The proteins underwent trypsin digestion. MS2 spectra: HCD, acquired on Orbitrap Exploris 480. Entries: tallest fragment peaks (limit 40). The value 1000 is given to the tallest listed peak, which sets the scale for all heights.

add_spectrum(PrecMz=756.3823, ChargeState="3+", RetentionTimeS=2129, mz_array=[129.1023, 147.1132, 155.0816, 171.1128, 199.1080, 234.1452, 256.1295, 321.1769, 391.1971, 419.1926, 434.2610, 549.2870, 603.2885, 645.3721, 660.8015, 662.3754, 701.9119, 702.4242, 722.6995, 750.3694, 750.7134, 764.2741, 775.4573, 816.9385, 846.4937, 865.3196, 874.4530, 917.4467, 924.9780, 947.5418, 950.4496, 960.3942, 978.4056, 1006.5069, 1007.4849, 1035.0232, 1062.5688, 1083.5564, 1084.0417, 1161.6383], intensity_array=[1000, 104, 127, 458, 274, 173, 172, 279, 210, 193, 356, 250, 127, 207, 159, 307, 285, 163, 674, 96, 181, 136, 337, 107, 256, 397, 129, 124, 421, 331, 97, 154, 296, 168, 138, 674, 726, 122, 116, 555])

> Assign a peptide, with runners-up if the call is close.
TPGYTDDDLKVDTALLDISSK (prob. 98%)

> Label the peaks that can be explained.
129.1023 y1-18, 1062.5688 y10, 722.6995 y20^3+, 1035.0232 y19^2+, 1161.6383 y11, 171.1128 a2, 924.9780 y17^2+, 865.3196 b8, 434.2610 y4, 775.4573 y7, 947.5418 y9, 662.3754 y6, 978.4056 b9, 701.9119 y13^2+, 321.1769 y3, 199.1080 b2, 846.4937 y8, 549.2870 y5, 391.1971 a4, 645.3721 y12^2+, 419.1926 b4, 750.7134 p-17^3+, 234.1452 y2, 256.1295 b3, 1006.5069 y18^2+, 660.8015 b12^2+, 960.3942 b9-18, 874.4530 y16^2+, 603.2885 b11^2+, 155.0816 int PG, 917.4467 b17^2+, 816.9385 y15^2+, 147.1132 y1